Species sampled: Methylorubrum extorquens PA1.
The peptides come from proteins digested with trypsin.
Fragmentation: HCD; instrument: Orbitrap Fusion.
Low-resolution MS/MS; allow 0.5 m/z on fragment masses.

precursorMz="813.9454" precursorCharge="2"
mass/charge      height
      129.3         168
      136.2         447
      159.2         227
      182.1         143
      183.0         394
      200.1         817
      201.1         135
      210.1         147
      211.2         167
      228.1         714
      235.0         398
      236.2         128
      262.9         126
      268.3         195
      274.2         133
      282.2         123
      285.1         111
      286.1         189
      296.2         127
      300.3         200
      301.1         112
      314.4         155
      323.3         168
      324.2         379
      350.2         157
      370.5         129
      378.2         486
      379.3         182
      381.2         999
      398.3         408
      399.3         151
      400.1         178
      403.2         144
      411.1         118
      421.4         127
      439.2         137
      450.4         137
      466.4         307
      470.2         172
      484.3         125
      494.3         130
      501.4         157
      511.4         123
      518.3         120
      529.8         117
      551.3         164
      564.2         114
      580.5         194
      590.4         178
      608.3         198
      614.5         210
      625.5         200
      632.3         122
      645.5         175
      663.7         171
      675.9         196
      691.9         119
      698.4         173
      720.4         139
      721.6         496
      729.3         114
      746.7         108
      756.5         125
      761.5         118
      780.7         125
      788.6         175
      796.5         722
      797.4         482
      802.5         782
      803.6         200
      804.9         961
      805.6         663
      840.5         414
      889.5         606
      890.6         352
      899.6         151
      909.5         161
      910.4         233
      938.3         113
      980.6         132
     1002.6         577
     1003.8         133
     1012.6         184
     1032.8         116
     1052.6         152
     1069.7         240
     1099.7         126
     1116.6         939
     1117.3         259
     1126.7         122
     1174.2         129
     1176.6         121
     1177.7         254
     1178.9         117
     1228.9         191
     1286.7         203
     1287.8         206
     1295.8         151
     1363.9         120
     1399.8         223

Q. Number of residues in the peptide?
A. Peptide length = 15 residues.

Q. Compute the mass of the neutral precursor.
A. Multiplying (m/z − 1.00728) by 2 gives a neutral mass of 1625.876 Da.

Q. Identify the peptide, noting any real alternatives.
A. QVLGLNLSGLNDEVR
Confidence: 99%
Competing matches: none close

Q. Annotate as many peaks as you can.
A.
mz,ion
274.2,y2
403.2,y3
518.3,y4
632.3,y5
802.5,y7
889.5,y8
1002.6,y9
1116.6,y10
1286.7,y12
1399.8,y13
228.1,b2
398.3,b4
511.4,b5
625.5,b6
210.1,b2-H2O
211.2,b2-NH3
323.3,b3-H2O
324.2,b3-NH3
381.2,b4-NH3
494.3,b5-NH3
608.3,b6-NH3
720.4,b7-H2O
200.1,a2
804.9,p-H2O²⁺
399.3,b4 M+1
803.6,y7 M+1
890.6,y8 M+1
1003.8,y9 M+1
1287.8,y12 M+1

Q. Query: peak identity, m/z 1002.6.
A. The ion at m/z 1002.6 is y9, corresponding to the last 9 residues (LSGLNDEVR), charge 1+.

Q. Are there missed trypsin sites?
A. No site was missed.

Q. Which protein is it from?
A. Probable periplasmic serine endoprotease DegP-like (KEC54_14970, A0AAX3W8X0), residues 414 to 428; the same sequence is also encoded elsewhere (other genes: 2).

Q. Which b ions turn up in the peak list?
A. b2, b4, b5 and b6.